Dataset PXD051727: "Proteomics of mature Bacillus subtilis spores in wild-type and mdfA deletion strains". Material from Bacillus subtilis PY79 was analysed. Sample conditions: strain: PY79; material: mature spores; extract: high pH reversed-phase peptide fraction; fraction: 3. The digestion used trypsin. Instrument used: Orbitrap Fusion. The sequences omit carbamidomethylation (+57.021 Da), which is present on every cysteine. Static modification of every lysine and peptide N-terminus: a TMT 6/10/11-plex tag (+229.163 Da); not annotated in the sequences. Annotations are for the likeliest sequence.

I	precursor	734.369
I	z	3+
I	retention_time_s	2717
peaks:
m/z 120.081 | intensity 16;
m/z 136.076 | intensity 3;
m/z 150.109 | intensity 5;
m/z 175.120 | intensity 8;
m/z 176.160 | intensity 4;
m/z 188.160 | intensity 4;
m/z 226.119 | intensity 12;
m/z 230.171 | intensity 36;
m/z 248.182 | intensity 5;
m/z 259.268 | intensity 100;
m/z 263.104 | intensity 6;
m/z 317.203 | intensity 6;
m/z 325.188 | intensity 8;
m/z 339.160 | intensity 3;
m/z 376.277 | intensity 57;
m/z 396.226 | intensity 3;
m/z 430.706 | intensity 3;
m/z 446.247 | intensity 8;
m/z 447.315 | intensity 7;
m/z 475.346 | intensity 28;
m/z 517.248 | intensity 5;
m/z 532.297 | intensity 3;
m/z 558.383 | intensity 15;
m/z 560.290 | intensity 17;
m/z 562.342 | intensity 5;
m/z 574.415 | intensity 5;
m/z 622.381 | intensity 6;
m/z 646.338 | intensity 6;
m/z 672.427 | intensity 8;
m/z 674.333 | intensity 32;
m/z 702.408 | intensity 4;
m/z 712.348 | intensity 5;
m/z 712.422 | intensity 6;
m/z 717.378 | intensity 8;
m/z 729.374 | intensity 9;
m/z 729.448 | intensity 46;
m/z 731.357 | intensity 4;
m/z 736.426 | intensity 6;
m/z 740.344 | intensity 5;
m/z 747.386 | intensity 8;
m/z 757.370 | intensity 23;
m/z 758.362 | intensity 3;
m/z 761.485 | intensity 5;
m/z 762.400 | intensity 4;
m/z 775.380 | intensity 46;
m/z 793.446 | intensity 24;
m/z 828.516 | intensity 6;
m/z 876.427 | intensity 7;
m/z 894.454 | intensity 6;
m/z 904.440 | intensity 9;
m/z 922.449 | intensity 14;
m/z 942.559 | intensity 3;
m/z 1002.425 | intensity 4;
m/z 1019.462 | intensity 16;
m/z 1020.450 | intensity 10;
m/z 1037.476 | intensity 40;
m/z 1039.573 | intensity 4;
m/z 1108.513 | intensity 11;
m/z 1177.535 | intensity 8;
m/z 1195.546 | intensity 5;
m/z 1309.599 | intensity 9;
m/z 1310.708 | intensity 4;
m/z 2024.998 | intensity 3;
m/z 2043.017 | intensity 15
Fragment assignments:
  376.277 y1 +K
  475.346 y2 +V
  622.381 y3 +M(ox)
  736.426 y4 +N
  793.446 y5 +G
  317.203 b1 +S
  446.247 b2 +E
  560.290 b3 +N
  674.333 b4 +N
  775.380 b5 +T
  922.449 b6 +F
  1037.476 b7 +D
  1108.513 b8 +A
  1195.546 b9 +S
  1309.599 b10 +N
  558.383 y3-CH4SO
  672.427 y4-CH4SO
  729.448 y5-CH4SO
  828.516 y6-CH4SO
  942.559 y7-CH4SO
  757.370 b5-H2O
  758.362 b5-NH3
  904.440 b6-H2O
  1019.462 b7-H2O
  1020.450 b7-NH3
  1177.535 b9-H2O
  532.297 a3
  646.338 a4
  747.386 a5
  894.454 a6
  263.104 int(FD)
  120.081 immonium F
  230.171 cleaved tag
Ranked matches:
  SENNTFDASNVGNM(ox)VK [99%]
Modifications: oxidation on M14; Calculated monoisotopic mass: 2200.0836 Da; Matched intensity: 67%; Bonds covered: 15 of 15; Neutral mass: 2200.085 Da; Cleavage: one end was not made by the enzyme